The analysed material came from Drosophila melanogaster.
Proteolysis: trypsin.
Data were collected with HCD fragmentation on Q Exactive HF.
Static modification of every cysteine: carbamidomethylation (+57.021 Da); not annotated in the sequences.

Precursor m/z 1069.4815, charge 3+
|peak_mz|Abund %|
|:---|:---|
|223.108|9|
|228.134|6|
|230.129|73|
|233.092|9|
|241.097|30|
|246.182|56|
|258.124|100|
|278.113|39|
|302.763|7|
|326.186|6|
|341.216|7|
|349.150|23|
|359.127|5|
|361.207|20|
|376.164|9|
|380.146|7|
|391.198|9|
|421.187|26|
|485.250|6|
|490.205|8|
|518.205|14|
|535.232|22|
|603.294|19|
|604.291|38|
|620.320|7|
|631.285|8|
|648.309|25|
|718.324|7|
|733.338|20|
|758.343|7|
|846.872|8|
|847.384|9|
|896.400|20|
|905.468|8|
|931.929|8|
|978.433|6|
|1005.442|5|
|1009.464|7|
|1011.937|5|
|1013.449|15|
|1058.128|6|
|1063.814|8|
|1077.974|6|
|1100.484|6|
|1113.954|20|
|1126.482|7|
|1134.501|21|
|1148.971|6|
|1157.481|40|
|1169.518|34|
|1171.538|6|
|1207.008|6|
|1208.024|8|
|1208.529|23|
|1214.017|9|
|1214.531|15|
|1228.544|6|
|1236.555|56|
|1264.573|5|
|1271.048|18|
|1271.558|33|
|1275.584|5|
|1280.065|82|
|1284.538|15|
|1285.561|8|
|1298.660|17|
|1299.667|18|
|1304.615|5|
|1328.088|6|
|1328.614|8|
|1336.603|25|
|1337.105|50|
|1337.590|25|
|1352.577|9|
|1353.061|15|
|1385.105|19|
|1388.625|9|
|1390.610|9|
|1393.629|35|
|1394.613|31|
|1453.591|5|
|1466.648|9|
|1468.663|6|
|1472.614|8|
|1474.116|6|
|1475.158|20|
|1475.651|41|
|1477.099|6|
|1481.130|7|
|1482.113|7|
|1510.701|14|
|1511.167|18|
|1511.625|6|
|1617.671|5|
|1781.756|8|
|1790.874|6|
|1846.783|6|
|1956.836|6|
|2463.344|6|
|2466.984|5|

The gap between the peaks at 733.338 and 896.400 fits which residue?
The gap equals 163.062 and corresponds to tyrosine (Y), which has a residue mass of 163.063.

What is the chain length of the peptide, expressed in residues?
A total of 26 residues.

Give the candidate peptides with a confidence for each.
WAYNLSGFNQYGLHRDDCLYENEDVK
Confidence: almost certain

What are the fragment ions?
{"y2": 246.182, "y3": 361.207, "y5": 604.291, "y6": 733.338, "y7": 896.400, "y9": 1169.518, "y10": 1284.538, "y13^2": 846.872, "y15^2": 931.929, "y16^2": 1013.449, "y18^2": 1134.501, "y19^2": 1208.024, "y20^2": 1236.555, "y21^2": 1280.065, "y22^2": 1336.603, "y23^2": 1393.629, "y24^2": 1475.158, "y25^2": 1510.701, "b2": 258.124, "b3": 421.187, "b4": 535.232, "b5": 648.309, "b24^2": 1481.130, "y21-H2O^2": 1271.048, "y21-NH3^2": 1271.558, "y22-NH3^2": 1328.088, "y23-NH3^2": 1385.105, "y24-NH3^2": 1466.648, "b4-NH3": 518.205, "b5-NH3": 631.285, "b6-NH3": 718.324, "b20-H2O^2": 1228.544, "b24-NH3^2": 1472.614, "a2": 230.129, "a5": 620.320, "p-NH3^3": 1063.814, "int(NL)": 228.134, "int(YN)": 278.113, "int(AYN)": 349.150, "int(YNL)": 391.198, "y22^2 13C": 1337.105, "y24^2 13C": 1475.651}

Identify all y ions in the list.
y2, y3, y5, y6, y7, y9, y10, y13, y15, y16, y18, y19, y20, y21, y22, y23, y24 and y25.

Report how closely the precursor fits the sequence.
The calculated m/z is 1069.4806, so the error is +0.8 ppm.

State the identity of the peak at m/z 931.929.
m/z 931.929 is assigned as y15^2, that is, the last 15 residues (GLHRDDCLYENEDVK), charge 2+.